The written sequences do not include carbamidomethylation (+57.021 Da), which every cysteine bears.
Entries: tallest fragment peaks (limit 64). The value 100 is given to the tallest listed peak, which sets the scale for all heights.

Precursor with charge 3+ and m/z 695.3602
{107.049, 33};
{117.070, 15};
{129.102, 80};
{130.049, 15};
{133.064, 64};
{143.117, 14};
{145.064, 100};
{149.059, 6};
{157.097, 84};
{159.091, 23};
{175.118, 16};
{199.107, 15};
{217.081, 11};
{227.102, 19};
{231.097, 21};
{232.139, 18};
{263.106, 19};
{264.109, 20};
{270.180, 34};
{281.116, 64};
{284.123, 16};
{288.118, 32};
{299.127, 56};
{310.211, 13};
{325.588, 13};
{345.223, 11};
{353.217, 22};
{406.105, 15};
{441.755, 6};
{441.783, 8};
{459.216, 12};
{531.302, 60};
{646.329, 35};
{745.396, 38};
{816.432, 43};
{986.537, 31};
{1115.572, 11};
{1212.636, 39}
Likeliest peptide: RITEGVDTPEGLAVDWIGR
Est. probability: 0.90
Alternatives: -
PTMs: none; Molecular formula: C91H146N26O30; Calculated mass: 2083.0698 Da; Intensity explained: 33%; Backbone bonds with an ion: 10 of 18
Peak labels:
{107.049, 33} (unassigned);
{117.070, 15} (unassigned);
{129.102, 80} (unassigned);
{130.049, 15} (unassigned);
{133.064, 64} (unassigned);
{143.117, 14} (unassigned);
{145.064, 100} (unassigned);
{149.059, 6} (unassigned);
{157.097, 84} (unassigned);
{159.091, 23} (immonium W);
{175.118, 16} (y1);
{199.107, 15} (unassigned);
{217.081, 11} (unassigned);
{227.102, 19} (unassigned);
{231.097, 21} (unassigned);
{232.139, 18} (y2);
{263.106, 19} (unassigned);
{264.109, 20} (unassigned);
{270.180, 34} (unassigned);
{281.116, 64} (unassigned);
{284.123, 16} (int(PEG));
{288.118, 32} (int(TEG));
{299.127, 56} (unassigned);
{310.211, 13} (unassigned);
{325.588, 13} (unassigned);
{345.223, 11} (y3);
{353.217, 22} (unassigned);
{406.105, 15} (unassigned);
{441.755, 6} (unassigned);
{441.783, 8} (unassigned);
{459.216, 12} (unassigned);
{531.302, 60} (y4);
{646.329, 35} (y5);
{745.396, 38} (y6);
{816.432, 43} (y7);
{986.537, 31} (y9);
{1115.572, 11} (y10);
{1212.636, 39} (y11)

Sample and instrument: Taxon: Rattus norvegicus. Experimental condition: method: nanoLC-MS/MS, data-dependent acquisition, label-free. Digestion enzyme: trypsin.